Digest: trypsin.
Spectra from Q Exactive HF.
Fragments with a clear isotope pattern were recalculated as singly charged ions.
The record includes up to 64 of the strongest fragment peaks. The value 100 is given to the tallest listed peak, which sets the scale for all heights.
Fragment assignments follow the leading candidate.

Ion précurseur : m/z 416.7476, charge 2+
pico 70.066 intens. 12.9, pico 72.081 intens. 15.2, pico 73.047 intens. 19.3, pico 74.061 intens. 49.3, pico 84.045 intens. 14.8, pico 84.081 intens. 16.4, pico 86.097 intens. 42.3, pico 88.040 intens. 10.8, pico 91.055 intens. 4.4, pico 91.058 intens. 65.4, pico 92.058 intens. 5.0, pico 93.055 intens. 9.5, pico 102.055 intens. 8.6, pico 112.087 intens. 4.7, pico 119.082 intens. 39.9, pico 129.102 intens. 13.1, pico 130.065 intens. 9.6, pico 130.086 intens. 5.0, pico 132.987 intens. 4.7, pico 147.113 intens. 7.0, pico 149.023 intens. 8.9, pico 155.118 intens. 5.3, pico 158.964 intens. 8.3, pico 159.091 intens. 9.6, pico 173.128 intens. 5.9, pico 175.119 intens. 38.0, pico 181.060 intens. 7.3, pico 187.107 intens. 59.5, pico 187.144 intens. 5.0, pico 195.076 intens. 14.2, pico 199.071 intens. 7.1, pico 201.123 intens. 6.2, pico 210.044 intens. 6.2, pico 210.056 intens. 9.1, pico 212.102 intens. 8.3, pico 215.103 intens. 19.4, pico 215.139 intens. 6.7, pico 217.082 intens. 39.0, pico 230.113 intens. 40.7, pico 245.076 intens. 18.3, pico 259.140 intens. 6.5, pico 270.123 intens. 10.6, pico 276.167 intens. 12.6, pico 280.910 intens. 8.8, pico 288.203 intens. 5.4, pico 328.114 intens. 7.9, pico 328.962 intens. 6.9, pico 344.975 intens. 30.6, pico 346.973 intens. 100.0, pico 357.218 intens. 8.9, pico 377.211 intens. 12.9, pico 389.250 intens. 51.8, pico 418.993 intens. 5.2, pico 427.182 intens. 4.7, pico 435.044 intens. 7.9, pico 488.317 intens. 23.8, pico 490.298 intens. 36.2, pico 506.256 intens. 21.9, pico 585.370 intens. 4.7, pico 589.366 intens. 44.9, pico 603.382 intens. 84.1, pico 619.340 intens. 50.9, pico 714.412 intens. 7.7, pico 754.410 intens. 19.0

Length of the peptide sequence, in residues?
7 residues.

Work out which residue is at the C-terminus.
R, arginine.

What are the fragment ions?
y1 175.119 | y2 288.203 | y3 389.250 | y4 490.298 | y5 603.382 | b2 230.113 | y5-H2O 585.370 | y6-NH3 714.412 | y6-H2O²⁺ 357.218 | b2-H2O 212.102 | a1 74.061 | immonium Q-NH3 84.045 | immonium L/I 86.097 | immonium R-NH3 112.087

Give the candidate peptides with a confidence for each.
TQLTTLR
Reliability: 0.99
Other contenders: none

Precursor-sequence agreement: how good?
Calculated m/z 416.7480 implies an error of -0.9 ppm.

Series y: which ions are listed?
y1, y2, y3, y4 and y5.